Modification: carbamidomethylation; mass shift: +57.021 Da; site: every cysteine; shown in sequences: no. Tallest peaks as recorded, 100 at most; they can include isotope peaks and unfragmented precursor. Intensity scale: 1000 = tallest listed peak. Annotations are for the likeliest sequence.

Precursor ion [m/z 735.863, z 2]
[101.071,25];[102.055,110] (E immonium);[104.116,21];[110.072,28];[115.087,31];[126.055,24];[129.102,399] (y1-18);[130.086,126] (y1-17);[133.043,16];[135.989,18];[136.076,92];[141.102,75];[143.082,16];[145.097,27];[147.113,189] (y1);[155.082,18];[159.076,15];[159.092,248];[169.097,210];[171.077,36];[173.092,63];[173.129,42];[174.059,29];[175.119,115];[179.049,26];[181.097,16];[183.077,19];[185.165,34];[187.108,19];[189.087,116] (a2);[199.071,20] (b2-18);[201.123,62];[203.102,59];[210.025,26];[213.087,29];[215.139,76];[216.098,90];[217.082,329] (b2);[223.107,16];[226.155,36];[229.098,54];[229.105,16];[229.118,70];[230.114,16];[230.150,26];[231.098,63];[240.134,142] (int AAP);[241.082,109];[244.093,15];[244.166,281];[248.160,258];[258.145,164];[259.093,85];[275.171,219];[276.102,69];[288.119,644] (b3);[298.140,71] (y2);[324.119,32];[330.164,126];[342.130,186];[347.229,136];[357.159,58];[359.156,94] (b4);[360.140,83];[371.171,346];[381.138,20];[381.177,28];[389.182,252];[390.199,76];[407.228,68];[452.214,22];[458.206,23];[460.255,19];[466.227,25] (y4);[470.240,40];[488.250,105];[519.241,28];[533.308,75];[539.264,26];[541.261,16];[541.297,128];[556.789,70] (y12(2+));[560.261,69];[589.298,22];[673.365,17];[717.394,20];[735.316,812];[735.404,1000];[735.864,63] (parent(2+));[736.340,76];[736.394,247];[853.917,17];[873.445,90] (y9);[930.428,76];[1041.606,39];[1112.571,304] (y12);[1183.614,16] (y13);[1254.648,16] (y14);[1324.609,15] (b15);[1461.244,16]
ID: SEAAPAAPAAAPPAEK with a sodium ion in place of a proton (+21.982 Da) (unlocalised) (40%)
Measured neutral mass: 1469.711 Da

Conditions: Species of origin: Mus musculus. Proteolysis was carried out with trypsin. The mass spectrometer was Q Exactive HF. Peaks come from MaxQuant's processed lists, in which most multiply charged fragments are given as 1+.